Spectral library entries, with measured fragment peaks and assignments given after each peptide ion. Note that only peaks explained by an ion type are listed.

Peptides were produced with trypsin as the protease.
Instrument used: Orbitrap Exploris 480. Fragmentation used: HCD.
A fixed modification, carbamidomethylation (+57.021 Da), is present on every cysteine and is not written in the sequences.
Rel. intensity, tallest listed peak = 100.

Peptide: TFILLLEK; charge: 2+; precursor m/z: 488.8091
221.128 100 a2 / 728.491 33 y6 / 120.081 27 F immonium / 615.407 25 y5 /
249.124 23 b2 / 227.176 23 int. IL / 389.239 18 y3 / 340.259 16 int. ILL /
502.323 16 y4 / 147.113 12 y1 / 276.155 11 y2 / 129.102 10 y1-H2O /
199.180 9 int. IL-CO / 258.145 8 y2-H2O / 233.165 7 int. FI-CO / 469.302 6 int. LLLE /
356.218 5 int. LLE / 243.134 5 int. LE / 130.086 4 y1-NH3 / 261.160 3 int. FI /
875.557 3 y7 / 215.139 3 int. LE-CO / 374.244 3 int. FIL / 362.208 3 b3 /
344.197 3 b3-H2O / 453.344 2 int. ILLL / 231.113 1 b2-H2O / 475.292 1 b4
Match probability: 99%